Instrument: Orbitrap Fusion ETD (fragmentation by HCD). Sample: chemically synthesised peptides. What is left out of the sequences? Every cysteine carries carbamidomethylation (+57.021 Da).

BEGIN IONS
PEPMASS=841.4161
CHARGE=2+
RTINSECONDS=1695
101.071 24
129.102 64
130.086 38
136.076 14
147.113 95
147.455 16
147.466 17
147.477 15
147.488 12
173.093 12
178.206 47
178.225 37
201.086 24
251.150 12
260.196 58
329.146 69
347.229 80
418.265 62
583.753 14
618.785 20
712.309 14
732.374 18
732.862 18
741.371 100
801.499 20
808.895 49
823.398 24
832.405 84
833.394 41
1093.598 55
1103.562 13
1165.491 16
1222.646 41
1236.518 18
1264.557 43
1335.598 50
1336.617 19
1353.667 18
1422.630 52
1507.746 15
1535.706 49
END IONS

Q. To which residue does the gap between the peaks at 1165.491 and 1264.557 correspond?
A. The spacing comes out at 99.066. That corresponds to valine (V), residue mass 99.068.

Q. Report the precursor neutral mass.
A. The expression (m/z − 1.00728) × 2 evaluates to 1680.818 Da.

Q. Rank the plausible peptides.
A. AEQMEYERQVASLK
Conf.: 0.99

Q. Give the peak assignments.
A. 147.113 y1, 260.196 y2, 347.229 y3, 418.265 y4, 801.499 y7, 1093.598 y9, 1222.646 y10, 1353.667 y11, 741.371 y12^2, 201.086 b2, 329.146 b3, 1165.491 b9, 1264.557 b10, 1335.598 b11, 1422.630 b12, 1535.706 b13, 129.102 y1-H2O, 130.086 y1-NH3, 732.374 y12-H2O^2, 732.862 y12-NH3^2, 173.093 a2, 832.405 precursor-H2O^2, 101.071 immonium Q, 136.076 immonium Y, 1336.617 b11 M+1

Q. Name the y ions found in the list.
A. y1, y2, y3, y4, y7, y9, y10, y11 and y12.

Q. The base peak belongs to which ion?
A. For m/z 741.371, the assignment is y12^2: the last 12 residues (QMEYERQVASLK), charge 2+.